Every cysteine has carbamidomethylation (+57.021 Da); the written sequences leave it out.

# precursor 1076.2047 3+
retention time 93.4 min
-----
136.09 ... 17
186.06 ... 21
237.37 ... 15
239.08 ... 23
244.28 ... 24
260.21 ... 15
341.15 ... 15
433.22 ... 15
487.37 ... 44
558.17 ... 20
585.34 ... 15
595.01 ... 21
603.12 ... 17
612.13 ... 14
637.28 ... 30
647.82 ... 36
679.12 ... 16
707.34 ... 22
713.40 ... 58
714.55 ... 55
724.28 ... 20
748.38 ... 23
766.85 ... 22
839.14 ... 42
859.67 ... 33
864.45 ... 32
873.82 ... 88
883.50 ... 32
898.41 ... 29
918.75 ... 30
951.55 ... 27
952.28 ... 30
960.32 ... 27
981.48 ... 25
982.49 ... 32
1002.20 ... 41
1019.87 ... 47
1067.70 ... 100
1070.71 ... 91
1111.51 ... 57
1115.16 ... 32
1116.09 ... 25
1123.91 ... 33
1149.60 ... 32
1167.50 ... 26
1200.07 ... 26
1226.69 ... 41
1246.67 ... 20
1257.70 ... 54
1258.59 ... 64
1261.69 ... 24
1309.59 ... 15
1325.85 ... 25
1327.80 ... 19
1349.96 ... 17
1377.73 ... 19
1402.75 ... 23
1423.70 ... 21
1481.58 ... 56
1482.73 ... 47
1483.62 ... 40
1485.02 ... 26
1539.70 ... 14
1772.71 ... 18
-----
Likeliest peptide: TAVIDHHNYDISDPGEHTLIVADPENLLK
Probability correct: 90%
Close rivals: -
Theoretical neutral mass: 3225.5942 Da
Error: -0.6 ppm
Share of listed intensity explained: 36%
Bond coverage: 11 of 28
Peak labels:
| m/z | ion |
|---|---|
| 136.09 | imm(Y) |
| 244.28 | y4^2+ |
| 260.21 | y2 |
| 487.37 | y4 |
| 637.28 | b6 |
| 713.40 | y6 |
| 864.45 | y23^3+ or y16-H2O^2+ |
| 873.82 | y16^2+ or b16-H2O^2+ |
| 951.55 | b17^2+ |
| 952.28 | b26^3+ |
| 981.48 | y9-NH3 |
| 1002.20 | b18^2+ |
| 1111.51 | y10 |
| 1115.16 | b20^2+ |
| 1200.07 | b22^2+ |
| 1257.70 | b23^2+ |
| 1325.85 | y12 |
| 1481.58 | b13 |
| 1482.73 | b13 isotope |

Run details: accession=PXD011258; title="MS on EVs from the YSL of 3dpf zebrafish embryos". Biological source: Danio rerio. Recorded for this sample: material: extracellular vesicles. Proteolysis: trypsin. Spectra were recorded on LTQ Orbitrap using HCD fragmentation. Fragment m/z values are accurate only to about 0.5.